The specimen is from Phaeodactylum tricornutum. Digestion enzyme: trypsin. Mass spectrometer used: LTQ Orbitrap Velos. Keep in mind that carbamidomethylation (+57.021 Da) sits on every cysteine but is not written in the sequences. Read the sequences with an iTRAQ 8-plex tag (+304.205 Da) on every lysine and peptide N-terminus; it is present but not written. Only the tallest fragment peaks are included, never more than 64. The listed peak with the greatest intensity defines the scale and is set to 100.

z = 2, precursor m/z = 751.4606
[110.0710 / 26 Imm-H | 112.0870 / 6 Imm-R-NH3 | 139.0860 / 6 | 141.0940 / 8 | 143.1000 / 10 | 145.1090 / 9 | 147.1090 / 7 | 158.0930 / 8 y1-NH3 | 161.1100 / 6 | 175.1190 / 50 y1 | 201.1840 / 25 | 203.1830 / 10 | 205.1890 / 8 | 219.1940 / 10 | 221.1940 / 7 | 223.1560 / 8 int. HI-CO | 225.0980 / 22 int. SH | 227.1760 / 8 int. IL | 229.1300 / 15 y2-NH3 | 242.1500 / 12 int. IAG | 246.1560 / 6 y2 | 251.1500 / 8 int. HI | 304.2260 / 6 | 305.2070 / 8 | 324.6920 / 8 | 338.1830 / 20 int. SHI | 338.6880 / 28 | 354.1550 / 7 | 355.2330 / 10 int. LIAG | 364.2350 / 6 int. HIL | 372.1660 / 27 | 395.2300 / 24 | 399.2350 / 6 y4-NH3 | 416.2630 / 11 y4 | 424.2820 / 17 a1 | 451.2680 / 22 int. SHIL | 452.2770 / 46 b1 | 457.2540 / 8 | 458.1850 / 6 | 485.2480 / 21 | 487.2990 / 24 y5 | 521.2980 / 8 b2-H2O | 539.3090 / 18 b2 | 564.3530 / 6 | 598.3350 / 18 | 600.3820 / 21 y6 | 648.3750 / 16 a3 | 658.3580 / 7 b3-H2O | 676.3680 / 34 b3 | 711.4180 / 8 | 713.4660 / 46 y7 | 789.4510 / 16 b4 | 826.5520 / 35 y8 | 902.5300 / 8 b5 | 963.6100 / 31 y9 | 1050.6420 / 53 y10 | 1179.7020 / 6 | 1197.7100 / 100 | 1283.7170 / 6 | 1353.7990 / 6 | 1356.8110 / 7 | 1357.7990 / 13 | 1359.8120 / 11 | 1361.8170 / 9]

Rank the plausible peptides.
FSHILIAGLAR [99%]